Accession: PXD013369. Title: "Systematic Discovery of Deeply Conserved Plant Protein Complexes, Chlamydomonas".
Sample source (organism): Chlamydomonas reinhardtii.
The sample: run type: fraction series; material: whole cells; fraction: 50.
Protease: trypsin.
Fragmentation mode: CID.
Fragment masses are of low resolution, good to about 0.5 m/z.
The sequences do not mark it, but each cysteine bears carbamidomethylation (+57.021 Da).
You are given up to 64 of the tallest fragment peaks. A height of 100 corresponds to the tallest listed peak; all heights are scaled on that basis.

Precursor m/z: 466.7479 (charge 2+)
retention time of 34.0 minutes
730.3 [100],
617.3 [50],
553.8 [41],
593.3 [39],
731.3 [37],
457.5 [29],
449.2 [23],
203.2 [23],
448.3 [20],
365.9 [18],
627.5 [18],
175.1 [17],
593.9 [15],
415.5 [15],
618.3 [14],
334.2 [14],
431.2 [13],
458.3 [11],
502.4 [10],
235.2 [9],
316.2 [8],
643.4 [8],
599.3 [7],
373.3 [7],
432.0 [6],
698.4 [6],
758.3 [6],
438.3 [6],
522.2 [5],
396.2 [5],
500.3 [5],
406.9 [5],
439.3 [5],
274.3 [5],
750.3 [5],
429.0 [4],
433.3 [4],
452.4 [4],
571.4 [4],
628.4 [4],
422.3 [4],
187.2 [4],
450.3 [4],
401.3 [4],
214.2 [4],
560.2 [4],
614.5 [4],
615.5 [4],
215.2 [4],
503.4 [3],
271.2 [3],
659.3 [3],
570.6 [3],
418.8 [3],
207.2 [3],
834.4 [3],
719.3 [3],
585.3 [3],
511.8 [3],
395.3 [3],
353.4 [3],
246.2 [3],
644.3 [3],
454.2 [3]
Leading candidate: AMIDEVVR
Confidence: near certain
Alternatives: nothing close
Modified residues: none
Monoisotopic mass: 931.4797 Da
Bonds covered: 6 of 7
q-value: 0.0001
Source protein: Meiosis-specific nuclear structural protein 1 (CHLRE_17g737100v5, A0A2K3CRG7)
Protein positions: 225-232
Order taken from the database: A1-M2
Fragment matches: 274.3 [y(2)]; 373.3 [y(3)]; 502.4 [y(4)]; 617.3 [y(5)]; 730.3 [y(6)]; 365.9 [y(6)++]; 203.2 [b(2)]; 316.2 [b(3)]; 431.2 [b(4)]; 560.2 [b(5)]; 659.3 [b(6)]; 758.3 [b(7)]; 599.3 [y(5)-H2O]; 175.1 [y(1) or a(2)]; 503.4 [y(4) isotope]; 618.3 [y(5) isotope]; 731.3 [y(6) isotope]